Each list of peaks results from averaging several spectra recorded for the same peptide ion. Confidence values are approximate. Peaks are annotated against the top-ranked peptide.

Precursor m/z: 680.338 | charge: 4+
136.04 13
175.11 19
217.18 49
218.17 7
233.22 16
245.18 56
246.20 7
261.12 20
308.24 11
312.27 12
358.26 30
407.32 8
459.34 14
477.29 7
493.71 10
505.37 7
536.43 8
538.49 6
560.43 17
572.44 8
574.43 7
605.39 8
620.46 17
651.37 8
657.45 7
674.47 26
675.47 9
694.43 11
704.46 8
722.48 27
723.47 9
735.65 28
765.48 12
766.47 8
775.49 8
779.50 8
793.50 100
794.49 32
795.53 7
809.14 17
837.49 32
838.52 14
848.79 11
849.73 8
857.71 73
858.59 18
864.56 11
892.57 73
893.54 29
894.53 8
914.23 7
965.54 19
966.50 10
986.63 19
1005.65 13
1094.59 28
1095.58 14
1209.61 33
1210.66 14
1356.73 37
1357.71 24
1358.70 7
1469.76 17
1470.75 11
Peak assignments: immonium Y 136.04, y1 175.11, b3 308.24, y2 312.27, b4 407.32, y3 459.34, b5 536.43, y4 560.43, y9++ 605.39, b6 651.37, y5-NH3 657.45, y5 674.47, y5 iso1 675.47, a7 694.43, b7-H2O 704.46, b7 722.48, b7 iso1 723.47, y11++ 735.65, a8 or y19-H2O+++ 765.48, b8-H2O 775.49, b8 793.50, b8 iso1 794.49, y12++ 809.14, y6 837.49, y6 iso1 838.52, y13++ 857.71, a9 864.56, b9 892.57, b9 iso1 893.54, y14++ 914.23, y7 965.54, y7 iso1 966.50, b10 1005.65, y8 1094.59, y8 iso1 1095.58, y9 1209.61, y9 iso1 1210.66, y10 1356.73, y10 iso1 1357.71, y11 1469.76, y11 iso1 1470.75
Hits:
  LGHVEDAAVLPFLFDEQYNTFHR - firm, 99%
Molecular formula: C126H180N32O36
Explained intensity: 72%
Bond coverage: 20 of 22
Residues whose order the peaks leave open: L1-H3

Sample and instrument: Sample: Zea mays. Fragmentation: HCD. Fragment masses are of low resolution, good to about 0.5 m/z.